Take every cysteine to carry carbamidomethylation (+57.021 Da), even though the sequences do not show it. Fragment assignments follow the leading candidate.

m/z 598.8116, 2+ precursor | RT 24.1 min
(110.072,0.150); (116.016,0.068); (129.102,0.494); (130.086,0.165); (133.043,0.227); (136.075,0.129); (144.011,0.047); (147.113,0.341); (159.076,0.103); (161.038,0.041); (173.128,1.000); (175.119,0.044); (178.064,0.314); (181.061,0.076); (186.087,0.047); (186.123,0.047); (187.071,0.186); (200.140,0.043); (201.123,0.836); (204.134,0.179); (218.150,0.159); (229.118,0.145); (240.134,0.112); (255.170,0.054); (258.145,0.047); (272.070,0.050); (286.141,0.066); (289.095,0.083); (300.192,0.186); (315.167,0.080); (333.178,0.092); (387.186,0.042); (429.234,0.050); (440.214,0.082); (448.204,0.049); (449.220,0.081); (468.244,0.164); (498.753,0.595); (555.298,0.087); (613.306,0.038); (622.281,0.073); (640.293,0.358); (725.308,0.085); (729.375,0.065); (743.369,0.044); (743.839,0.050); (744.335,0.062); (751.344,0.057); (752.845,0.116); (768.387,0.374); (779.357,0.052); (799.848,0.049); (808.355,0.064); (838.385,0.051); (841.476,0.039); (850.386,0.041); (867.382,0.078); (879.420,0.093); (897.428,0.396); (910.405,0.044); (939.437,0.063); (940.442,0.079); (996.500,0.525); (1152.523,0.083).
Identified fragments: y1 +K at 147.11; y2 +A at 218.15; y4 +SY at 468.24; y6 +GD at 640.29; y7 +K at 768.39; y8 +E at 897.43; y8^2 at 449.22; y9 +V at 996.50; y9^2 at 498.75; y10^2 +I at 555.30; b2 +SI at 201.12; b3 +V at 300.19; b4 +E at 429.23; b7 +KGD at 729.38; y1-H2O at 129.10; y1-NH3 at 130.09; y2-H2O at 200.14; y6-H2O at 622.28; y8-H2O at 879.42; y8-H2O^2 at 440.21; a2 at 173.13; int. KG at 186.12; int. VE at 229.12; int. EK-H2O at 240.13; int. EK at 258.15; int. EKG at 315.17; Imm-Y at 136.08
Best hit: SIVEKGDSYAK
Confidence in the match: near certain, 99%
Not ruled out: n/a
Mods: none
Molecular formula: C52H85N13O19
Precursor error: +0.1 ppm
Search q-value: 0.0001
Neutral mass: 1195.609 Da
Stretches of unproven order: G6-D7, S8-Y9
Looks chimeric with: CQGGANAGHTIYNDEGK/3 at m/z 597.93, with y2 at 204.13; b2 at 289.10; y3 at 333.18; y4 at 448.20; y6 at 725.31; y8 at 939.44

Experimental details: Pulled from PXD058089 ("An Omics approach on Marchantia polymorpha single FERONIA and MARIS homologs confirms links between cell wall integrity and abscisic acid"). Biological source: Marchantia polymorpha. Sample details: run type: fraction series; material: thallus with rhizoids; pooled conditions: Tak-1, Tak-2, Mpfer-1, Mpmri-1; extract: strong cation exchange fractionation; fraction: SCX fraction 7. Cleavage enzyme: trypsin. Fragmentation was carried out by HCD, with Q Exactive Plus as the instrument.